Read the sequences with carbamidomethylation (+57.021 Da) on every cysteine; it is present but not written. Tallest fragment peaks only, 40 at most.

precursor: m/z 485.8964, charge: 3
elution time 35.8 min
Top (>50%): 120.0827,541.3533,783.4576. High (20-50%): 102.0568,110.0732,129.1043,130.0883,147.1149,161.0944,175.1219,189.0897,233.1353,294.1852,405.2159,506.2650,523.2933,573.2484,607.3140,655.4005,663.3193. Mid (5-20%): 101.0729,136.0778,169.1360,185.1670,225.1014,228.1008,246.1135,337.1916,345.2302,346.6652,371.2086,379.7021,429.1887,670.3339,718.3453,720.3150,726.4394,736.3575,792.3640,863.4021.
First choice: GSHSGFFETTTER
Posterior probability: 99%
Other contenders: none
Share of listed intensity explained: 33% | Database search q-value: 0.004 | Precursor neutral mass: 1454.667 Da | Order not fixed by the main ion series: G1-F6, T11-E12
Fragment ions: 102.0568 Imm-E, 110.0732 Imm-H, 120.0827 Imm-F, 175.1219 y1, 405.2159 y3, 506.2650 y4, 573.2484 b6, 607.3140 y5, 718.3453 y6-H2O, 720.3150 b7, 736.3575 y6
Likely also present: M(ox)LFGQAEYEHSK (3+), giving 147.1149 y1, 371.2086 y3, 663.3193 y5, 792.3640 y6, 863.4021 y7

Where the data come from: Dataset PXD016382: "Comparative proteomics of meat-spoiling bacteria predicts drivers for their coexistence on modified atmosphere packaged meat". Conditions of this sample: material: bacterial cells; medium: meat simulation medium; time: exponential growth phase. Proteins were subjected to digestion with trypsin. Which instrument and fragmentation? Q Exactive HF-X and HCD.